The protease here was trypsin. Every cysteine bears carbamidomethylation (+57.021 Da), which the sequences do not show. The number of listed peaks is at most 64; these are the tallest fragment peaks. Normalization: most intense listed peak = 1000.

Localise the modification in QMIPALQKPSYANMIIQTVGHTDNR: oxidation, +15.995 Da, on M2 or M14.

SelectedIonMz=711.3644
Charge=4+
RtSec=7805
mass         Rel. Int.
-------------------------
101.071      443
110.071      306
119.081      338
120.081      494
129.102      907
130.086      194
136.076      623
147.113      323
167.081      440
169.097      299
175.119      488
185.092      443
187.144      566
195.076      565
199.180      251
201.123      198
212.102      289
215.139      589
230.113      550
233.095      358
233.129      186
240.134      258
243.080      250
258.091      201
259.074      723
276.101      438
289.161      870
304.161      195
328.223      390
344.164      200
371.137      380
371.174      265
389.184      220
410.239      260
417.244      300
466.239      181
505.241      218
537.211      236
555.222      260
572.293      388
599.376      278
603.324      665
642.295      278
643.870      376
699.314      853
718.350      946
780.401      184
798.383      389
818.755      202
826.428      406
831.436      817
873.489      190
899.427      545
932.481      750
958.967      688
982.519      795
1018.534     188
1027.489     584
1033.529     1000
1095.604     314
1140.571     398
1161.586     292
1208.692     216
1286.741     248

Modification site M2, peptide QM(+15.99)IPALQKPSYANMIIQTVGHTDNR. Checked against b2 at 276.101, b3 at 389.184 and y17++ at 958.967: M2 fits, no fit for M14.

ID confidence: very strong, 99%
What each peak is:
y1	175.119
y2	289.161
y4	505.241
y5	642.295
y6	699.314
y7	798.383
y8	899.427
y9	1027.489
y10	1140.571
y17++	958.967
y22+++	818.755
b2	276.101
b3	389.184
b2-CH4SO	212.102
b2-H2O	258.091
b2-NH3	259.074
b3-H2O	371.174
b7-H2O	780.401
a1	101.071
int(PALQ)	410.239
immonium H	110.071
immonium Y	136.076